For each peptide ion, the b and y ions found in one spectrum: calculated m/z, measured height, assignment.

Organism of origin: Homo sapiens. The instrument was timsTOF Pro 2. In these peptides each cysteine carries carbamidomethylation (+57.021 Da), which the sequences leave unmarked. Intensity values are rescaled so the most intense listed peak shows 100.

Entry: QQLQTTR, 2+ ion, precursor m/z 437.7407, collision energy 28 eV
746.416=23.1%(y6) 700.362=22.4%(b6) 618.357=79.5%(y5) 505.273=100.0%(y4) 377.214=93.6%(y3) 370.208=28.9%(b3)
276.167=79.5%(y2)

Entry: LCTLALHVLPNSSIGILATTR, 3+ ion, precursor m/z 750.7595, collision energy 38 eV
1342.769=26.3%(y13) 1229.685=20.3%(y12) 1132.632=8.5%(y11) 1069.094=42.4%(y20++) 1038.580=28.0%(b20++) 1021.586=8.5%(b9)
1018.589=27.1%(y10) 931.557=30.5%(y9) 908.502=28.8%(b8) 844.525=46.6%(y8) 809.434=9.3%(b7) 731.441=100.0%(y7)
674.420=44.9%(y6) 672.375=47.5%(b6) 660.361=35.6%(b12++) 615.346=8.5%(y12++) 561.336=32.2%(y5) 448.251=47.5%(y4)
405.221=55.1%(b7++) 377.214=9.3%(y3) 375.170=27.1%(b3) 274.122=47.5%(b2)

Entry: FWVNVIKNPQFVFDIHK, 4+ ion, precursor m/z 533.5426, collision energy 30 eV
1001.557=12.9%(b8) 992.544=32.9%(y16++) 905.488=71.8%(y7) 759.419=12.9%(b6) 687.372=100.0%(b11++) 659.351=23.5%(y5)
646.335=31.8%(b5) 549.808=61.2%(b9++) 547.266=28.2%(b4) 512.283=61.2%(y4) 444.261=11.8%(b7++) 433.223=30.6%(b3)
397.256=80.0%(y3) 334.155=41.2%(b2)

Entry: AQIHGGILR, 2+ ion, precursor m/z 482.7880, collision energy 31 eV
765.473=7.4%(y7) 652.389=72.3%(y6) 515.330=100.0%(y5) 458.309=8.1%(y4) 450.246=18.2%(b4) 401.287=16.2%(y3)

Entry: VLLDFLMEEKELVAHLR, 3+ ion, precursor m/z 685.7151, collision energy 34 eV
1354.715=30.2%(y11) 1223.674=44.0%(y10) 1218.644=34.5%(b10) 1094.632=47.4%(y9) 978.535=33.6%(y16++) 965.589=21.6%(y8)
921.993=58.6%(y15++) 865.451=100.0%(y14++) 837.494=29.3%(y7) 807.937=19.0%(y13++) 734.403=61.2%(y12++) 708.452=18.1%(y6)
701.423=28.4%(b6) 677.861=78.5%(y11++) 612.341=75.9%(y10++) 595.367=64.6%(y5) 588.339=11.2%(b5) 547.819=46.6%(y9++)
496.299=44.0%(y4) 425.262=38.8%(y3) 326.244=44.8%(b3)

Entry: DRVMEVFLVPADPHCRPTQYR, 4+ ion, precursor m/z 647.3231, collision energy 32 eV
1089.576=10.6%(b9) 990.508=10.6%(b8) 877.424=22.3%(b7) 798.889=42.6%(y13++) 749.354=88.3%(y12++) 730.355=50.0%(b6)
700.828=54.2%(y11++) 607.796=100.0%(y9++) 559.270=88.3%(y8++) 502.244=44.7%(b4) 338.182=44.7%(y2)

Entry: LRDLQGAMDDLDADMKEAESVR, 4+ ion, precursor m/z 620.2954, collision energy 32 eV
1250.568=10.2%(y11) 1135.541=11.0%(y10) 1064.504=25.4%(y9) 1047.478=16.9%(y19++) 949.477=40.7%(y8) 926.906=26.3%(y17++)
885.461=41.5%(b8) 862.877=61.0%(y15++) 818.437=20.3%(y7) 797.357=74.6%(y14++) 754.421=35.6%(b7) 739.843=50.0%(y13++)
690.342=70.4%(y6) 683.383=90.7%(b6) 682.330=78.8%(y12++) 672.317=20.3%(b12++) 626.362=61.0%(b5) 625.788=58.5%(y11++)
568.274=100.0%(y10++) 561.299=21.2%(y5) 532.756=26.3%(y9++) 498.303=22.9%(b4) 475.242=58.5%(y8++) 385.219=39.8%(b3)
361.219=23.7%(y3)

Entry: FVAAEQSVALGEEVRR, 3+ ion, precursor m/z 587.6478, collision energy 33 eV
1443.755=16.7%(y13) 1028.585=8.3%(y9) 929.516=8.3%(y8) 807.434=63.3%(y15++) 757.900=77.5%(y14++) 745.395=39.2%(y6)
722.381=58.3%(y13++) 622.341=68.3%(y11++) 559.331=100.0%(y4) 558.312=59.2%(y10++) 465.262=31.7%(y8++) 247.144=40.0%(b2)

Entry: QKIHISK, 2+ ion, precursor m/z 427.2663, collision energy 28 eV
725.467=26.9%(y6) 620.388=57.7%(b5) 597.372=12.8%(y5) 484.288=100.0%(y4) 347.229=70.5%(y3)

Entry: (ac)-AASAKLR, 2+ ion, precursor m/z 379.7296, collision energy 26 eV
645.404=100.0%(y6) 487.335=67.1%(y4) 416.298=51.0%(y3) 288.203=29.5%(y2) 272.124=20.1%(b3)

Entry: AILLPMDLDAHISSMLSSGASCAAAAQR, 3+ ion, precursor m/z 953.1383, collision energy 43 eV
1467.668=10.6%(y15) 1380.636=28.7%(y14) 1280.601=48.9%(y25++) 1249.595=10.6%(y13) 1224.059=94.7%(y24++) 1136.511=58.5%(y12)
1110.013=46.8%(y22++) 1052.499=86.2%(y21++) 1049.479=25.5%(y11) 962.447=11.7%(y10) 905.426=45.8%(y9) 834.396=46.8%(y17++)
834.389=25.5%(y8) 804.910=88.3%(b15++) 754.417=23.4%(b7) 747.357=48.9%(y7) 568.759=51.1%(y12++) 516.289=10.6%(y5)
445.252=100.0%(y4) 411.297=56.4%(b4) 374.215=48.9%(y3) 298.213=70.2%(b3)

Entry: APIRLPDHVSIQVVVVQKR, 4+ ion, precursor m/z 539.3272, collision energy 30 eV
900.505=30.9%(b8) 827.546=51.5%(y7) 763.446=14.7%(b7) 728.478=97.1%(y6) 713.912=19.1%(b13++) 664.378=100.0%(b12++)
629.409=67.6%(y5) 600.348=48.5%(b11++) 543.806=89.7%(b10++) 534.848=30.9%(y9++) 530.341=98.5%(y4) 500.290=82.4%(b9++)
438.282=30.9%(b4) 303.214=82.4%(y2) 265.674=97.1%(y4++)

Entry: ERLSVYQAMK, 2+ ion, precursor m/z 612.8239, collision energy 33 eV
1078.535=24.2%(b9) 947.495=41.7%(b8) 939.497=31.9%(y8) 876.457=74.7%(b7) 826.413=31.9%(y7) 748.399=67.0%(b6)
739.381=68.1%(y6) 640.312=49.4%(y5) 585.336=100.0%(b5) 486.267=40.6%(b4) 477.249=47.2%(y4) 349.190=67.0%(y3)
278.153=27.5%(y2)